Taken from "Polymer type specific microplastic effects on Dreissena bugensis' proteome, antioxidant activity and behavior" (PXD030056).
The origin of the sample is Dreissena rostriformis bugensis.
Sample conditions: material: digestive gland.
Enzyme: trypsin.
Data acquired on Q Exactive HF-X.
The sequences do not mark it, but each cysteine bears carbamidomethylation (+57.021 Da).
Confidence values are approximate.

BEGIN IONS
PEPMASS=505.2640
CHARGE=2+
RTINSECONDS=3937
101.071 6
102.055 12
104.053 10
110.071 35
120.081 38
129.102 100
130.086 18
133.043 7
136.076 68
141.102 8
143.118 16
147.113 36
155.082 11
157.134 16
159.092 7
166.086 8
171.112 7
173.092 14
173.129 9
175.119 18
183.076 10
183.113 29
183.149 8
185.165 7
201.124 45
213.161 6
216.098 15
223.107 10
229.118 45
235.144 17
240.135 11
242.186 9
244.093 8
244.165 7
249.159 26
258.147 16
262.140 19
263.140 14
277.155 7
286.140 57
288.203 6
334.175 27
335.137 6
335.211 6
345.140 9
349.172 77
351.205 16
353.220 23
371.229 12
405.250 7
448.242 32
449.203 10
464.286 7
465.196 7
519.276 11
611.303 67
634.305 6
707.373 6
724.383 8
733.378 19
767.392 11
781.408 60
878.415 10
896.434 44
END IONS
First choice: LDGIYVSDK
Confidence: confident, 99%
Modified residues: none
Molecular formula: C45H72N10O16
Explained intensity: 63%
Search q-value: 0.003
Observed mass: 1008.513 Da
Specificity: one end was not made by the enzyme
Order not shown by the fragments: none
Identified fragments:
y1-18: 129.10
y3: 349.17
Y immonium: 136.08
y5: 611.30
y7: 781.41
b3: 286.14
a2: 201.12
b2: 229.12
y8: 896.43
y1: 147.11
y4: 448.24
int. GIY: 334.18
int. IY-28: 249.16
y2: 262.14
y1-17: 130.09
int. YV-28: 235.14
int. GI-28: 143.12
a3: 258.15
int. YV: 263.14
int. DGIY: 449.20
y6: 724.38
int. IY: 277.16
int. YVSD: 465.20
int. GI: 171.11